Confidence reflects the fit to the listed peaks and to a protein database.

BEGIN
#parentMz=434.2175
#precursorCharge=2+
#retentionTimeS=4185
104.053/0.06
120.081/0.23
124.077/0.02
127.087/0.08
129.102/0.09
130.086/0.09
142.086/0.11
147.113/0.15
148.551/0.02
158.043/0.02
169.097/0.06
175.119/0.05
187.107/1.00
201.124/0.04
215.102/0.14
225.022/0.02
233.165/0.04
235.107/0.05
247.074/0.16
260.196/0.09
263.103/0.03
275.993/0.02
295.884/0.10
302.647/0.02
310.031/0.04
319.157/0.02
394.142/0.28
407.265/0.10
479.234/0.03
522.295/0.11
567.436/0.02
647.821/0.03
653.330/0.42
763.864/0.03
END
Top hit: DVMDFIK
Match confidence: very high, 99%
Modifications: none
Precursor error: -0.4 ppm
Bond coverage: 5 of 6
Source protein: Zinc finger ZZ-type and EF-hand domain-containing protein 1 (ZZEF1, O43149)
Organism: Homo sapiens
Observed mass: 866.420 Da
Stretches of unproven order: D1-V2
Interpreted peaks:
imm M 104.05
imm F 120.08
y1-H2O 129.10
y1-NH3 130.09
y1 147.11
a2 187.11
b2 215.10
internal DF-CO 235.11
internal MD 247.07
y2 260.20
internal DF 263.10
internal MDF 394.14
y3 407.27
y4 522.30
y5 653.33

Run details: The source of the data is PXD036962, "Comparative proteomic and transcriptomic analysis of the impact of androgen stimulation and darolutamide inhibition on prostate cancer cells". Sample from Homo sapiens. Sample details: strain: VCaP; material: prostate cancer cell line. Proteolysis: trypsin. Acquisition: HCD on Q Exactive Plus.